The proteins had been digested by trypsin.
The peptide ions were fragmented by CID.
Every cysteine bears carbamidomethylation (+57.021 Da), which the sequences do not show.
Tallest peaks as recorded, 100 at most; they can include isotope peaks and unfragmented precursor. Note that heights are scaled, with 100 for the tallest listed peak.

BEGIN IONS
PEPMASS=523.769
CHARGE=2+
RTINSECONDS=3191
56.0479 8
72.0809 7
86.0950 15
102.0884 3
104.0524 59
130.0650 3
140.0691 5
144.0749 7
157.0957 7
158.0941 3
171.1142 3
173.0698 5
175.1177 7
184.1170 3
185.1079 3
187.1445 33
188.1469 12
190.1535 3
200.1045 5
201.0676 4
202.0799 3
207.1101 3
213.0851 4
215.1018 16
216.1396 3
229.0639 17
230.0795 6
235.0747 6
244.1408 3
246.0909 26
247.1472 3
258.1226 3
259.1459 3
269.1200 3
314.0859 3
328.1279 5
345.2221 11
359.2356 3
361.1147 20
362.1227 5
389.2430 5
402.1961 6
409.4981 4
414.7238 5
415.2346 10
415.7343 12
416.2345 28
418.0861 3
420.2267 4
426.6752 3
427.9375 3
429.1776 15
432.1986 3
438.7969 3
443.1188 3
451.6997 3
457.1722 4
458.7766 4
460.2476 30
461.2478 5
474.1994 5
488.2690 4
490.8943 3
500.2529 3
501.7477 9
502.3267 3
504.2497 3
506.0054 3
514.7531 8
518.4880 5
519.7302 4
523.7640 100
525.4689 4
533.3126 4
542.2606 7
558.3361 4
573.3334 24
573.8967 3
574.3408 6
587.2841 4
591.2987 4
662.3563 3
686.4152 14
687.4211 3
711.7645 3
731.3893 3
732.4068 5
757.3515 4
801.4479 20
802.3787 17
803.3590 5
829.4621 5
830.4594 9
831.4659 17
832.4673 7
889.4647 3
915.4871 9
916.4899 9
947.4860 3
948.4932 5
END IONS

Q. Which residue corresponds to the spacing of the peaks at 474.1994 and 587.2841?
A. Measured gap 113.0847 versus residue mass 113.0841: a match to leucine or isoleucine (L/I).

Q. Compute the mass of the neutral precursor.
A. From (m/z − 1.00728) × 2 we get 1045.523 Da.

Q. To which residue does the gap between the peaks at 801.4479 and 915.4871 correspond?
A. Gap of 114.0392 observed, consistent with residue mass 114.0429 for asparagine (N).

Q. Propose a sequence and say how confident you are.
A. MNDLIDVAR [99%]

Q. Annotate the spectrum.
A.
72.08  V immonium
86.10  L/I immonium
104.05  M immonium
158.09  y1-NH3
175.12  y1
229.06  b2-NH3
246.09  b2
345.22  y3
361.11  b3
457.17  b4-NH3
460.25  y4
461.25  y4 13C
474.20  b4
514.75  prec-H2O²⁺
523.76  prec²⁺
573.33  y5
574.34  y5 13C
587.28  b5
686.42  y6
687.42  y6 13C
801.45  y7
915.49  y8
916.49  y8 13C

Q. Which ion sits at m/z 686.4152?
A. The ion y6 gives the peak at m/z 686.4152; it corresponds to the last 6 residues (LIDVAR), charge 1+.